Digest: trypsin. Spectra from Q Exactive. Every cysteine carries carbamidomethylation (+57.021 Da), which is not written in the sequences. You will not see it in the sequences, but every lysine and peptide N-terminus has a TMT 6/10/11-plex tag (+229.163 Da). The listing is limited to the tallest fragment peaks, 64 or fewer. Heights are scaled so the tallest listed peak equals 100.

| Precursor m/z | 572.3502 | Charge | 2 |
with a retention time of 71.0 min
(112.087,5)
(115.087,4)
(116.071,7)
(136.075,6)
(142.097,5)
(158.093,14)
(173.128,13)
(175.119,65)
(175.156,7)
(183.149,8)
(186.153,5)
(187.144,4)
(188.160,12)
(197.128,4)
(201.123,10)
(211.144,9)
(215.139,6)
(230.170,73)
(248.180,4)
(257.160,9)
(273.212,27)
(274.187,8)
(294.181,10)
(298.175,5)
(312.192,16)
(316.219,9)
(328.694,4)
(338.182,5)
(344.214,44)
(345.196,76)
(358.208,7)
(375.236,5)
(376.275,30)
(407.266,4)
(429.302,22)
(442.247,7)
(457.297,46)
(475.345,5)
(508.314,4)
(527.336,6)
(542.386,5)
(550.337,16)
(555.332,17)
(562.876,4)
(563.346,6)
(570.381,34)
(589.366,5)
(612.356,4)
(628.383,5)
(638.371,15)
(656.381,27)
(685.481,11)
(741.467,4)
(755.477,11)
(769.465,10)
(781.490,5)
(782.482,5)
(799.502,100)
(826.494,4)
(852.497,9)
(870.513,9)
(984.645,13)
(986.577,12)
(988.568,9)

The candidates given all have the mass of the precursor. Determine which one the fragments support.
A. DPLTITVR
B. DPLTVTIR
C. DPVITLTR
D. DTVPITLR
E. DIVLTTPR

It's A: DPLTITVR. b and y ions that find a matching peak: 11 for A, 7 for B, 4 for C, 3 for D and 4 for E.

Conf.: 99%
Peak assignments:
m/z 112.087: R-17 immonium
m/z 158.093: y1-17
m/z 173.128: int TV-28
m/z 175.119: y1
m/z 183.149: int PL-28
m/z 187.144: int LT-28
m/z 197.128: int LT-18
m/z 201.123: int TV
m/z 211.144: int PL
m/z 215.139: int LT
m/z 230.170: tag ion
m/z 257.160: y2-17
m/z 274.187: y2
m/z 294.181: int PLT-18
m/z 312.192: int PLT
m/z 345.196: b1
m/z 358.208: y3-17
m/z 375.236: y3
m/z 442.247: b2
m/z 527.336: a3
m/z 555.332: b3
m/z 563.346: prec-18^2
m/z 589.366: y5
m/z 628.383: a4
m/z 638.371: b4-18
m/z 656.381: b4
m/z 741.467: a5
m/z 769.465: b5
m/z 781.490: y7-18
m/z 782.482: y7-17
m/z 799.502: y7
m/z 852.497: b6-18
m/z 870.513: b6